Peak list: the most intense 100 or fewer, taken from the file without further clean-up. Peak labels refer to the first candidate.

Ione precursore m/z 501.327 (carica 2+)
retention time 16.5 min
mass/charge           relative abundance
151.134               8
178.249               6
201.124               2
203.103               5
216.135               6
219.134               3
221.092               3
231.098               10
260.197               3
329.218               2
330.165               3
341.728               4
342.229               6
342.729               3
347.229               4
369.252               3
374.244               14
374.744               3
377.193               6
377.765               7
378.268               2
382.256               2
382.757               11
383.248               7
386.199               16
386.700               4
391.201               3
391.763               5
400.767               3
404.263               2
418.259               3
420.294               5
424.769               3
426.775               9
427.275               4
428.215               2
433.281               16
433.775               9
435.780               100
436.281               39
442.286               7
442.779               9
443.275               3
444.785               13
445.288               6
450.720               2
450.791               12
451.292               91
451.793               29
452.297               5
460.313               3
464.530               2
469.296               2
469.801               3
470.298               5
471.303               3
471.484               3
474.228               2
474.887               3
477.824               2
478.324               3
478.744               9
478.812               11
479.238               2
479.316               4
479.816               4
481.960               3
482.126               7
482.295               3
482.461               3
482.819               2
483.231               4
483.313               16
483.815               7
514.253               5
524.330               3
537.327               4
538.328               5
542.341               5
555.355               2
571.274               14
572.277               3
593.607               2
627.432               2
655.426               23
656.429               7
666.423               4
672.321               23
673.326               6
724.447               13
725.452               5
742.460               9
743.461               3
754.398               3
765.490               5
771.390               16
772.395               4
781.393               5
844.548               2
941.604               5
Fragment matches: y2 at 260.197, y3-H2O at 329.218, int EIS at 330.165, y3 at 347.229, b7-H2O^2+ at 426.775, b7-H2O^2+ 13C at 427.275, b7^2+ at 435.780, b7^2+ 13C at 436.281, y4 at 460.313, b4-H2O at 524.330, b4 at 542.341, a5 at 627.432, b5 at 655.426, b5 13C at 656.429, b6-H2O at 724.447, b6-H2O 13C at 725.452, b6 at 742.460, b6 13C at 743.461
Proposed sequence: RKKEISKI (55%); alternatively SRAKVLSKL (15%)
Observed mass: 1000.639 Da

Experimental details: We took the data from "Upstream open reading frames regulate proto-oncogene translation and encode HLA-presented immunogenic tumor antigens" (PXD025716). Sample organism: Homo sapiens. Data were acquired on peptides that had not been treated with a protease. Fragmentation used: CID.